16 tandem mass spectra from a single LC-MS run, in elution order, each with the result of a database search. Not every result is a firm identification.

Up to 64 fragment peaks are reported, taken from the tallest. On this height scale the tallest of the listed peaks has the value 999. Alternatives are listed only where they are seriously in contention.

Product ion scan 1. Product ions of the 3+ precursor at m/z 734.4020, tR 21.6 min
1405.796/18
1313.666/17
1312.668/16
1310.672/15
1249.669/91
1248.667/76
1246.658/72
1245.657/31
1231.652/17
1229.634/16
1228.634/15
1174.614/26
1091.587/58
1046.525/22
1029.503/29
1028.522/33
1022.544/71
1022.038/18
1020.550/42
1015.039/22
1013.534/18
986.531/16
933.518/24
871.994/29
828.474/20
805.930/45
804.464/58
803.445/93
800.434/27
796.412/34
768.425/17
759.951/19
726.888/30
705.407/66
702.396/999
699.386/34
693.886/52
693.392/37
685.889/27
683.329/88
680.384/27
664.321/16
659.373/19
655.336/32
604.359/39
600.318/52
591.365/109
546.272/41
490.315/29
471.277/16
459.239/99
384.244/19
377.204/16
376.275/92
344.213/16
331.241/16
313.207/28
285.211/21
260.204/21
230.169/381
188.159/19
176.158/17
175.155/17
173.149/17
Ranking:
  [+229.1629]-NDSHITGSK[+229.1629]PDSQK[+229.1629] | fairly high
Fragment annotation:
- 376.275: y1
- 591.365: y3
- 803.445: y5
- 1405.796: y9
- 759.951: y10 2+
- 828.474: y11 2+
- 871.994: y12 2+
- 344.213: b1
- 459.239: b2
- 546.272: b3
- 683.329: b4
- 796.412: b5
- 805.930: b11 2+
- 655.336: a4
- 230.169: whole tag

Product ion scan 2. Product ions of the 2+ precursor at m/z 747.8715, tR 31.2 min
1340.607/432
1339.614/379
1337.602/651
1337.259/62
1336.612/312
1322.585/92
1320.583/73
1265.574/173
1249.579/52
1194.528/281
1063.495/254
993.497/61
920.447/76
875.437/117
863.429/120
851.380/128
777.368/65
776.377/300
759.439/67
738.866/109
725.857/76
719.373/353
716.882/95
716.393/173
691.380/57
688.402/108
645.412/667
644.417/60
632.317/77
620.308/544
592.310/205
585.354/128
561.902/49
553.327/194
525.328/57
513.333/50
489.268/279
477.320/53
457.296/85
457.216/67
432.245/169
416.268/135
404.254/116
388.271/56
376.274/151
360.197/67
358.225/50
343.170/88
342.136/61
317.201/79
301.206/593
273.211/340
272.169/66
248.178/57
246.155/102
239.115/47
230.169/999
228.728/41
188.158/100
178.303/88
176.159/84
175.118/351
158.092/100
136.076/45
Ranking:
  [+229.1629]-AMGMVGSGTNNAR | high
Fragment annotation:
- 175.118: y1
- 246.155: y2
- 360.197: y3
- 875.437: y9
- 1063.495: y11
- 1194.528: y12
- 301.206: b1
- 432.245: b2
- 489.268: b3
- 620.308: b4
- 719.373: b5
- 863.429: b7
- 920.447: b8
- 1249.579: b11
- 158.092: y1-NH3
- 343.170: y3-NH3
- 457.216: y4-NH3
- 273.211: a1
- 404.254: a2
- 592.310: a4
- 691.380: a5
- 738.866: prec-H2O 2+
- 230.169: whole tag

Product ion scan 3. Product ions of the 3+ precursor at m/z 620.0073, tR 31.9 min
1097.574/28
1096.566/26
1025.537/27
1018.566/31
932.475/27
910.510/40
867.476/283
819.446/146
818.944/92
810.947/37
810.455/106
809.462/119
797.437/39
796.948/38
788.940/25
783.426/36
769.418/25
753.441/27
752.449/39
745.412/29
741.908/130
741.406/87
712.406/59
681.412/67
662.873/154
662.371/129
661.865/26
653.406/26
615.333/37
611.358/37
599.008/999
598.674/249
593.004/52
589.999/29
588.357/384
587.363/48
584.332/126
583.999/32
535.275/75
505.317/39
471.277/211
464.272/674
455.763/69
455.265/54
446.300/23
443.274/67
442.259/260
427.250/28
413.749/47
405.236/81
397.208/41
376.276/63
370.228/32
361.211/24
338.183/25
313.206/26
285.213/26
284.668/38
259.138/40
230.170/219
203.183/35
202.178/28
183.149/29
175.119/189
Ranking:
  [+229.1629]-M[+15.9949]GTPLADTPTRPVTR | fairly high
Fragment annotation:
- 175.119: y1
- 413.749: y7 2+
- 464.272: y8 2+
- 662.371: y12 2+
- 741.406: y14 2+
- 535.275: b3
- 745.412: b5
- 259.138: y2-NH3
- 455.265: y4-NH3
- 611.358: y5-NH3
- 712.406: y6-NH3
- 809.462: y7-NH3
- 405.236: y7-NH3 2+
- 910.510: y8-NH3
- 455.763: y8-NH3 2+
- 1025.537: y9-NH3
- 1096.566: y10-NH3
- 370.228: b2-CH4SO
- 471.277: b3-CH4SO
- 681.412: b5-CH4SO
- 752.449: b6-CH4SO
- 867.476: b7-CH4SO
- 598.674: prec-CH4SO 3+
- 397.208: PLAD internal
- 230.170: whole tag
- 662.873: y12 2+ 13C
- 741.908: y14 2+ 13C
- 1097.574: y10-NH3 13C

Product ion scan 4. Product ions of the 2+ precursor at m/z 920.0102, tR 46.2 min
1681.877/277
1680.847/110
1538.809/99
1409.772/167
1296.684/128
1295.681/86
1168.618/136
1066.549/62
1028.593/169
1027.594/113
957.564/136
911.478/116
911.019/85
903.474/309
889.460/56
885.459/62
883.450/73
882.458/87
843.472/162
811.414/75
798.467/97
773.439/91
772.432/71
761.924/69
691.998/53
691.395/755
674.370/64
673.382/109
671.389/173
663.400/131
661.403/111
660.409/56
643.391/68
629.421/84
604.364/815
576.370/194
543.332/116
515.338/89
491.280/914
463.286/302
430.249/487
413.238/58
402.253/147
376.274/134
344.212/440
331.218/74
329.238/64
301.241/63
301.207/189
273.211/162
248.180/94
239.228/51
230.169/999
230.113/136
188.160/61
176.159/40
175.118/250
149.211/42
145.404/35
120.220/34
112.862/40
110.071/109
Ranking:
  [+229.1629]-AELQTALAHTQQAAR via the M+1 peak | high
Fragment annotation:
- 175.118: y1
- 811.414: y7
- 882.458: y8
- 1295.681: y12
- 301.207: b1
- 430.249: b2
- 543.332: b3
- 671.389: b4
- 772.432: b5
- 843.472: b6
- 1027.594: b8
- 273.211: a1
- 402.253: a2
- 515.338: a3
- 643.391: a4
- 110.071: imm. H
- 230.169: whole tag
- 773.439: b5 13C
- 1028.593: b8 13C
- 1296.684: y12 13C

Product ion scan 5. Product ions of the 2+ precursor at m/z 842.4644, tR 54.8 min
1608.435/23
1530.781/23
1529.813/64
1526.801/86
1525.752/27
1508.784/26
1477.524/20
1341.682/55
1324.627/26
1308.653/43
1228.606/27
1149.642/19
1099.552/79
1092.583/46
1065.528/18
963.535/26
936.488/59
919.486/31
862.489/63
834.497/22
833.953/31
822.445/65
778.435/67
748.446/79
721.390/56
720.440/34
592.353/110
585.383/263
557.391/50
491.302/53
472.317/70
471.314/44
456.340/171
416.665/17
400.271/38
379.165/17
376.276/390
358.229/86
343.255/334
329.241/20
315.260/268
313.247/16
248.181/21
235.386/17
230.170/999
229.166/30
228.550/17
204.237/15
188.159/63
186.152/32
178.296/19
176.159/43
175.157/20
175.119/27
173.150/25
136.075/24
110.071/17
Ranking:
  [+229.1629]-ILEYNTETDK[+229.1629] | high
Fragment annotation:
- 376.276: y1
- 491.302: y2
- 592.353: y3
- 721.390: y4
- 822.445: y5
- 936.488: y6
- 1099.552: y7
- 1228.606: y8
- 1341.682: y9
- 343.255: b1
- 456.340: b2
- 585.383: b3
- 748.446: b4
- 862.489: b5
- 963.535: b6
- 1092.583: b7
- 1308.653: b9
- 315.260: a1
- 557.391: a3
- 834.497: a5
- 833.953: prec-NH3 2+
- 379.165: YNT internal
- 136.075: imm. Y
- 230.170: whole tag

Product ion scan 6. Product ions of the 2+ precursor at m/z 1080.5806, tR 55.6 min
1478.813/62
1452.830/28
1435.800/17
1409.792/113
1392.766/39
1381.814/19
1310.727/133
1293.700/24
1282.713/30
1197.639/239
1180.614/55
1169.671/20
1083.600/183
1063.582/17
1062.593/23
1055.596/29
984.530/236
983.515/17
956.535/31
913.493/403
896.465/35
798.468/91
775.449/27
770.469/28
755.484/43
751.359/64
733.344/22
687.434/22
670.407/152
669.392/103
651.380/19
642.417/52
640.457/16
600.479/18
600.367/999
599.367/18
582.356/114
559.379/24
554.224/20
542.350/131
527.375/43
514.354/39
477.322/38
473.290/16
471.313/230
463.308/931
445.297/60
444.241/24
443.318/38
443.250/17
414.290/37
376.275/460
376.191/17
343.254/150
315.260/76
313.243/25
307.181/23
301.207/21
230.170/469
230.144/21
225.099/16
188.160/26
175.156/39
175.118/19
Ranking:
  [+229.1629]-LQAQQDAVNTVC[+57.0215]HSK[+229.1629] via the M+3 peak | high
Fragment annotation:
- 376.275: y1
- 463.308: y2
- 600.367: y3
- 343.254: b1
- 471.313: b2
- 542.350: b3
- 670.407: b4
- 798.468: b5
- 913.493: b6
- 984.530: b7
- 1083.600: b8
- 1197.639: b9
- 445.297: y2-H2O
- 582.356: y3-H2O
- 896.465: b6-NH3
- 1180.614: b9-NH3
- 315.260: a1
- 443.318: a2
- 514.354: a3
- 642.417: a4
- 770.469: a5
- 956.535: a7
- 225.099: HS internal
- 230.170: whole tag

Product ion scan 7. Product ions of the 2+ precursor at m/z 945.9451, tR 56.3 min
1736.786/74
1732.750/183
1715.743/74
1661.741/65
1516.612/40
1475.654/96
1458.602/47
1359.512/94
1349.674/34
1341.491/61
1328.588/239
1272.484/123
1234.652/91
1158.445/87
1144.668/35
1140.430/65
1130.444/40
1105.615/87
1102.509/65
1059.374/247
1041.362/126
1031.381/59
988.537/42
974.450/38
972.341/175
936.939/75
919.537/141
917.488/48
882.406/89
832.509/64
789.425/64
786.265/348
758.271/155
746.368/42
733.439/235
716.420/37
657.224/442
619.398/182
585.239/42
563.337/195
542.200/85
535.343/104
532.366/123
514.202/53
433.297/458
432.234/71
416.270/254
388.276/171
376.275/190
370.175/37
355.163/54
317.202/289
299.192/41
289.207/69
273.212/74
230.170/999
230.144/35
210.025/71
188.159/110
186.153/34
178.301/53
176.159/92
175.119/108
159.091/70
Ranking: unknown

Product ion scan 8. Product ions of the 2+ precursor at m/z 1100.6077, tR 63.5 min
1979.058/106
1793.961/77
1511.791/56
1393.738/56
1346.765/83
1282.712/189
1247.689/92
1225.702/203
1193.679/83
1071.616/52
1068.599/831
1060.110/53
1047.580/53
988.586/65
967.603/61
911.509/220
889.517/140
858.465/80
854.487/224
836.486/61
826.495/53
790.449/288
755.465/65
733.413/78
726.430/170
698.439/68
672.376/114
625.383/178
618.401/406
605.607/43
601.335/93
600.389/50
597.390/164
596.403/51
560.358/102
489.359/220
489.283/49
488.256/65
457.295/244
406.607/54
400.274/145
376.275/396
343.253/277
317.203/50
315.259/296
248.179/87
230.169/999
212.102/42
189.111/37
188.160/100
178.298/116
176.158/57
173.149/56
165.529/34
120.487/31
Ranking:
  [+229.1629]-IGGPATQGPGM[+15.9949]VVGDELK[+229.1629] | medium
  [+229.1629]-IGGPATQGP[+15.9949]GMVVGDELK[+229.1629] | very low
These differ only in where the modification sits.
Fragment annotation under the best match:
- 376.275: y1
- 489.359: y2
- 618.401: y3
- 790.449: y5
- 889.517: y6
- 988.586: y7
- 343.253: b1
- 400.274: b2
- 457.295: b3
- 625.383: b5
- 726.430: b6
- 854.487: b7
- 911.509: b8
- 600.389: y3-H2O
- 1071.616: y8-CH4SO
- 1225.702: y10-CH4SO
- 1282.712: y11-CH4SO
- 1793.961: y17-CH4SO
- 836.486: b7-H2O
- 1047.580: b10-H2O
- 1247.689: b12-CH4SO
- 1346.765: b13-CH4SO
- 1393.738: b13-NH3
- 315.259: a1
- 597.390: a5
- 698.439: a6
- 826.495: a7
- 1068.599: prec-CH4SO 2+
- 212.102: GGP internal
- 230.169: whole tag

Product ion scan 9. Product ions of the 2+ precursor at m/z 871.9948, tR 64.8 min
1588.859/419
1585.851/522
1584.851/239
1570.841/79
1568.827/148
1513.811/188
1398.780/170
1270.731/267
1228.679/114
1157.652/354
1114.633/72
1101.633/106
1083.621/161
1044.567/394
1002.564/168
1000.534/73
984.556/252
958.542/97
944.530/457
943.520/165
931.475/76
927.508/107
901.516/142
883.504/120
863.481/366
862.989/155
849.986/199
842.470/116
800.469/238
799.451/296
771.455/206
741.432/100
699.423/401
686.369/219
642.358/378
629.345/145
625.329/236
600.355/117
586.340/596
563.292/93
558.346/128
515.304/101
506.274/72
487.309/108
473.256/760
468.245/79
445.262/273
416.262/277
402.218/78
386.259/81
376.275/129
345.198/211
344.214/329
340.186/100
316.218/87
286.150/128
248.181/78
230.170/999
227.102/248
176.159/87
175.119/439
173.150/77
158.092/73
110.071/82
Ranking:
  [+229.1629]-DLGAIVYC[+47.9847]VGVK[+229.1629] | low
Fragment annotation:
- 376.275: y1
- 473.256: y6 2+
- 1044.567: y7
- 1157.652: y8
- 1228.679: y9
- 1398.780: y11
- 345.198: b1
- 515.304: b3
- 586.340: b4
- 699.423: b5
- 487.309: a3
- 558.346: a4
- 862.989: prec-H2O 2+
- 863.481: prec-NH3 2+
- 230.170: whole tag

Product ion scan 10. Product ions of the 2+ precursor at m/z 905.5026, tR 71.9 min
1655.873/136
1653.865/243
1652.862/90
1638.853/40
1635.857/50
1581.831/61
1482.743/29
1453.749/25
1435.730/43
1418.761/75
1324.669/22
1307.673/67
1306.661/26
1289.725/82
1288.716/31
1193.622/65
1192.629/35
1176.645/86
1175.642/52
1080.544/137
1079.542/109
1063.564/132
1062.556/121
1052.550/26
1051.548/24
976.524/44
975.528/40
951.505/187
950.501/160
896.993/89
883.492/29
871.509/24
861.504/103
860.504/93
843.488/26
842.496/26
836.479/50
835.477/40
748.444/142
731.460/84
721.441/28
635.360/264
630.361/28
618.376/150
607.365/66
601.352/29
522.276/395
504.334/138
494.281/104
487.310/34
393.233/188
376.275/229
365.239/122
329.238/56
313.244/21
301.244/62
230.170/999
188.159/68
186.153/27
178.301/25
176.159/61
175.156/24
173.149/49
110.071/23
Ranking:
  [+229.1629]-YELLSDELNQK[+229.1629] | high
Fragment annotation:
- 376.275: y1
- 504.334: y2
- 618.376: y3
- 731.460: y4
- 860.504: y5
- 975.528: y6
- 1062.556: y7
- 1175.642: y8
- 393.233: b1
- 522.276: b2
- 635.360: b3
- 748.444: b4
- 835.477: b5
- 950.501: b6
- 1079.542: b7
- 1192.629: b8
- 1306.661: b9
- 487.310: y2-NH3
- 601.352: y3-NH3
- 842.496: y5-H2O
- 365.239: a1
- 494.281: a2
- 607.365: a3
- 1051.548: a7
- 896.993: prec-NH3 2+
- 230.170: whole tag
- 951.505: b6 13C
- 976.524: y6 13C
- 1052.550: a7 13C
- 1063.564: y7 13C
- 1080.544: b7 13C

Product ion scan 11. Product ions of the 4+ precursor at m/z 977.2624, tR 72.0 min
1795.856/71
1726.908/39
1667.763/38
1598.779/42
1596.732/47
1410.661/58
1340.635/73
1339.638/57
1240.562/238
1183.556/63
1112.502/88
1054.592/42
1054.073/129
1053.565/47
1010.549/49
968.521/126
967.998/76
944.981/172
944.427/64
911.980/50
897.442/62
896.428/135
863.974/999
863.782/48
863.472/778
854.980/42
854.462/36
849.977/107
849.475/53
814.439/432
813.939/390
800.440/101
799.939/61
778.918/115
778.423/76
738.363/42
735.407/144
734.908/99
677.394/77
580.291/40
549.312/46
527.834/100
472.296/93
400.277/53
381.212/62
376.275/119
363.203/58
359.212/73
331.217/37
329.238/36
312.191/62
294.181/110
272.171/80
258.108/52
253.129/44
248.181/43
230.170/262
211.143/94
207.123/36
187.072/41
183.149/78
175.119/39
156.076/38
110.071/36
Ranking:
  [+229.1629]-ELPGAK[+229.1629]PSDDSAVPLTSLAGEAVGASEGTSAGNHPR via the M+2 peak | high
Fragment annotation:
- 175.119: y1
- 272.171: y2
- 580.291: y5
- 738.363: y7
- 896.428: y9
- 1112.502: y11
- 1183.556: y12
- 1240.562: y13
- 1339.638: y14
- 1410.661: y15
- 1596.732: y17
- 1667.763: y18
- 359.212: b1
- 472.296: b2
- 527.834: b6 2+
- 677.394: b9 2+
- 734.908: b10 2+
- 778.423: b11 2+
- 813.939: b12 2+
- 863.472: b13 2+
- 854.462: b13-H2O 2+
- 1010.549: b16-NH3 2+
- 1053.565: b17-H2O 2+
- 1054.073: b17-NH3 2+
- 331.217: a1
- 183.149: LP-CO internal
- 187.072: GE internal
- 211.143: LP internal
- 258.108: AGE internal
- 294.181: PLT-H2O internal
- 312.191: PLT internal
- 110.071: imm. H
- 230.170: whole tag
- 735.407: b10 2+ 13C
- 814.439: b12 2+ 13C
- 863.974: b13 2+ 13C
- 1340.635: y14 13C

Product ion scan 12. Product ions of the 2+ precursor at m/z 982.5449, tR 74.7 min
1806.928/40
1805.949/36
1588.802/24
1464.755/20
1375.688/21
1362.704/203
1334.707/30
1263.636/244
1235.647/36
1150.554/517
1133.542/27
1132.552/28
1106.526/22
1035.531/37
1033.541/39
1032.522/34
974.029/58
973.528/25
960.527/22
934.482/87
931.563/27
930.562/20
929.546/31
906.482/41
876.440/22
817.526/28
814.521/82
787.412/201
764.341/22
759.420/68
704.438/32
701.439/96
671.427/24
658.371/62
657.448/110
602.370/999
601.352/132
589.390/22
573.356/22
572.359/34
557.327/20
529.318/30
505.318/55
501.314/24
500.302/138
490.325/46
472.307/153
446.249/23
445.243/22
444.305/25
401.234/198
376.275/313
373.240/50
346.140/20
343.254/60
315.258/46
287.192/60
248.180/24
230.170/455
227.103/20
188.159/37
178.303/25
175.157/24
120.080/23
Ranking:
  [+229.1629]-GNVTGEFTDLVPEK[+229.1629] | high
Fragment annotation:
- 376.275: y1
- 505.318: y2
- 602.370: y3
- 701.439: y4
- 814.521: y5
- 929.546: y6
- 287.192: b1
- 401.234: b2
- 500.302: b3
- 601.352: b4
- 658.371: b5
- 787.412: b6
- 934.482: b7
- 1035.531: b8
- 1150.554: b9
- 1263.636: b10
- 1362.704: b11
- 1588.802: b13
- 1132.552: b9-H2O
- 373.240: a2
- 472.307: a3
- 573.356: a4
- 759.420: a6
- 906.482: a7
- 1235.647: a10
- 1334.707: a11
- 973.528: prec-H2O 2+
- 974.029: prec-NH3 2+
- 227.103: PE internal
- 120.080: imm. F
- 230.170: whole tag

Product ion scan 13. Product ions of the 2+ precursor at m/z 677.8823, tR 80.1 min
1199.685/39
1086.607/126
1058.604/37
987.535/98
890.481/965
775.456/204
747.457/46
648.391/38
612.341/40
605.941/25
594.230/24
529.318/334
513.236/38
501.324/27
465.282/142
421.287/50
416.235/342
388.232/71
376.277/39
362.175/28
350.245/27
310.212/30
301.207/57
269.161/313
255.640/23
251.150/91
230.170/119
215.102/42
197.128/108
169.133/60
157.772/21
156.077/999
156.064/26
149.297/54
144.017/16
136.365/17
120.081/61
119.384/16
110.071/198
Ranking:
  [+229.1629]-ADIFVDPVLH | high
Fragment annotation:
- 156.077: y1
- 269.161: y2
- 465.282: y4
- 301.207: b1
- 416.235: b2
- 529.318: b3
- 775.456: b5
- 890.481: b6
- 987.535: b7
- 1086.607: b8
- 1199.685: b9
- 251.150: y2-H2O
- 501.324: a3
- 747.457: a5
- 1058.604: a8
- 169.133: PV-CO internal
- 197.128: PV internal
- 215.102: VD internal
- 310.212: PVL internal
- 110.071: imm. H
- 120.081: imm. F
- 230.170: whole tag

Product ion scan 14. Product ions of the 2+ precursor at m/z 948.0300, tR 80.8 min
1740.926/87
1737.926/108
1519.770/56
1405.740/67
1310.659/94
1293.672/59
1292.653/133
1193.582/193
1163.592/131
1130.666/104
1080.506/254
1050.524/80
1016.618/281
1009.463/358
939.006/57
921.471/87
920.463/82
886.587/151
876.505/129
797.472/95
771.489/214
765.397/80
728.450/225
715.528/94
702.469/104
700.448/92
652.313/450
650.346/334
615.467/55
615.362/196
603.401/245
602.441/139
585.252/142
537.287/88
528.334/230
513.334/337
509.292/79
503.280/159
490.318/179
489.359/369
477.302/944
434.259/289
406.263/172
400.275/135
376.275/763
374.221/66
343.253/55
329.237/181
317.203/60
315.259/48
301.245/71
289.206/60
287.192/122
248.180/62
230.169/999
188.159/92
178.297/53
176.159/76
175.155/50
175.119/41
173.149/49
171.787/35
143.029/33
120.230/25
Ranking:
  [+229.1629]-SGYDIEDALVLNK[+229.1629] | high
Fragment annotation:
- 376.275: y1
- 490.318: y2
- 603.401: y3
- 702.469: y4
- 886.587: y6
- 1130.666: y8
- 317.203: b1
- 374.221: b2
- 537.287: b3
- 652.313: b4
- 765.397: b5
- 1009.463: b7
- 1080.506: b8
- 1193.582: b9
- 1292.653: b10
- 1405.740: b11
- 1519.770: b12
- 289.206: a1
- 509.292: a3
- 230.169: whole tag

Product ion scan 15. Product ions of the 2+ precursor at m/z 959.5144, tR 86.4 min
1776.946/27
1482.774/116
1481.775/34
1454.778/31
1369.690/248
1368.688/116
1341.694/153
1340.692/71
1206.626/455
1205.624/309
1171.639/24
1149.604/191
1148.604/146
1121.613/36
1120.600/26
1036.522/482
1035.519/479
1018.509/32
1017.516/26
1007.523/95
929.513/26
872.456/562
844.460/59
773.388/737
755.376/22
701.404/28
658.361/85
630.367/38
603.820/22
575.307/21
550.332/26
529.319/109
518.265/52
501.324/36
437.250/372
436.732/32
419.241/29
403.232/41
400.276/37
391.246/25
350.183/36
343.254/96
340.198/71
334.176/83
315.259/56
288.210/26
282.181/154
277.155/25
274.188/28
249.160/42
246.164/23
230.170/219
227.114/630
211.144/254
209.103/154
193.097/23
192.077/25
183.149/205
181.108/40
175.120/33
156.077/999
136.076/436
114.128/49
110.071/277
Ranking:
  [+229.1629]-LGEEDVYIGYLPLAH | high
Fragment annotation:
- 156.077: y1
- 227.114: y2
- 340.198: y3
- 437.250: y4
- 550.332: y5
- 343.254: b1
- 400.276: b2
- 529.319: b3
- 658.361: b4
- 773.388: b5
- 872.456: b6
- 1035.519: b7
- 1148.604: b8
- 1205.624: b9
- 1368.688: b10
- 1481.775: b11
- 209.103: y2-H2O
- 419.241: y4-H2O
- 755.376: b5-H2O
- 1017.516: b7-H2O
- 315.259: a1
- 501.324: a3
- 630.367: a4
- 844.460: a6
- 1007.523: a7
- 1340.692: a10
- 183.149: LP-CO internal
- 211.144: LP internal
- 249.160: YI-CO internal
- 277.155: YI internal
- 282.181: PLA internal
- 334.176: YIG internal
- 110.071: imm. H
- 136.076: imm. Y
- 230.170: whole tag
- 1036.522: b7 13C
- 1149.604: b8 13C
- 1206.626: b9 13C

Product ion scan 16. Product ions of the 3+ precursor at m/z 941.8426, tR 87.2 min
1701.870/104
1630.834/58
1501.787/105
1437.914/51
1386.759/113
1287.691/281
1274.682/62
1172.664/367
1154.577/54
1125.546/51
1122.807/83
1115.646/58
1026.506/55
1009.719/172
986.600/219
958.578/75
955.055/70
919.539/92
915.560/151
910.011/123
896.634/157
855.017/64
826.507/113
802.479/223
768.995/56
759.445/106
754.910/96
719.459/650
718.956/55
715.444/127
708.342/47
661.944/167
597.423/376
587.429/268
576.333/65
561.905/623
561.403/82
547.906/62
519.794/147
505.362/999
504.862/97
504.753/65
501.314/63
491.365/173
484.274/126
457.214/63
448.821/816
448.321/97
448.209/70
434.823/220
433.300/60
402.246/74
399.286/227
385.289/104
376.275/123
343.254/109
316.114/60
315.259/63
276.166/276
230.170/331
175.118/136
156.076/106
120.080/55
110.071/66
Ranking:
  [+229.1629]-ITLSDFTEPEELLDK[+229.1629]ELDTR via the M+1 peak | low
  [+229.1629]-LSSQLIRHQRIHTGEEPYIC[+57.0215]R via the M+1 peak | very low
The fragments do not clearly separate these candidates.
Fragment annotation under the best match:
- 175.118: y1
- 276.166: y2
- 343.254: b1
- 759.445: b5
- 315.259: a1
- 120.080: imm. F
- 230.170: whole tag

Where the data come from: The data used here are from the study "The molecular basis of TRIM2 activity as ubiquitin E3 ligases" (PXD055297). Species in the dataset: Homo sapiens and Mus musculus. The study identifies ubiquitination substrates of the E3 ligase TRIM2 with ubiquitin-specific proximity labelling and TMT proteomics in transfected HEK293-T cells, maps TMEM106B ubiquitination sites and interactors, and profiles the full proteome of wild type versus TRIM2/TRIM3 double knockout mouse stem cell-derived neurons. Recorded for this sample: method: TMT isobaric labelling, high pH reversed-phase fractionation, nanoLC-MS/MS DDA; fraction: fraction 11. For digestion, trypsin was used. Fragmentation = HCD.